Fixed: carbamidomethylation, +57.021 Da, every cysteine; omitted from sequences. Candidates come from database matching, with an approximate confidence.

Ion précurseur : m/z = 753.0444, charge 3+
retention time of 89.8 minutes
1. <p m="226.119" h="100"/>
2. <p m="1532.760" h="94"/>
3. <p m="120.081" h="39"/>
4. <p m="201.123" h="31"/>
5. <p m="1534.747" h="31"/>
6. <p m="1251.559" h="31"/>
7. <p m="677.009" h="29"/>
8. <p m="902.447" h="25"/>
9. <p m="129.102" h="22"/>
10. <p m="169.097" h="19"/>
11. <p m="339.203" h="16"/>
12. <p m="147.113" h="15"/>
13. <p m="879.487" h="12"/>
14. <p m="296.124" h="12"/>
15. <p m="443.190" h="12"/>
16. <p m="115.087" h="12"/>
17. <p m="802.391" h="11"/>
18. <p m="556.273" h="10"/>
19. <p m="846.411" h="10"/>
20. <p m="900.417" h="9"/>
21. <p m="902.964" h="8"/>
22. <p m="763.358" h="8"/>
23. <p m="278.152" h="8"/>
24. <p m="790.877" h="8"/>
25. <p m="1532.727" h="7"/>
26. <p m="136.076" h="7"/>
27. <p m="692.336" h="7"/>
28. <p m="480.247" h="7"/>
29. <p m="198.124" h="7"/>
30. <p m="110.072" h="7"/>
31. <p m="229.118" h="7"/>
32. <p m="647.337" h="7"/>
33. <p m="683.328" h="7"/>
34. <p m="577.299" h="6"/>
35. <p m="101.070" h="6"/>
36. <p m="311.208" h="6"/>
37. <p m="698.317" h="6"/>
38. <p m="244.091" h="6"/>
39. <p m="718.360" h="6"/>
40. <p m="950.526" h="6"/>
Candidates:
1. DLPQISAPAIFGFHAN(+0.98)ADIMK (confidence 98%)
Modifications: deamidation on N16
Molecular formula: C103H157N25O30S
Calculated mass: 2256.1249 Da
Bond coverage: 12 of 20
Protein: Dynein axonemal heavy chain 7 (Dhc36C, A0A6H2EJG3)
Location: 3686-3706
Taxon: Drosophila melanogaster
Neutral mass: 2256.111 Da
Order taken from the database: D1-L2, P3-Q4, I5-S6, A9-I10, F11-F13, A17-I19
Fragment ions:
* 226.12 = internal PQ
* 1532.76 = y14
* 120.08 = imm. F
* 201.12 = a2
* 1251.56 = y11
* 677.01 = y19^3
* 902.45 = y17^2
* 129.10 = y1-18
* 169.10 = internal AP
* 339.20 = internal LPQ
* 147.11 = y1
* 802.39 = y15^2
* 900.42 = y8
* 763.36 = y7
* 278.15 = y2
* 692.34 = y6
* 198.12 = internal PQ-28
* 110.07 = imm. H
* 229.12 = b2
* 577.30 = y5
* 101.07 = imm. Q
* 718.36 = y13^2

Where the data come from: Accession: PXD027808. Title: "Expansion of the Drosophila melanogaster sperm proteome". Sample: Drosophila melanogaster. Sample details: strain: w1118; material: sperm from seminal vesicles; time: 7 days old; medium: cornmeal medium. The sample was digested using trypsin. Instrument of acquisition: Q Exactive.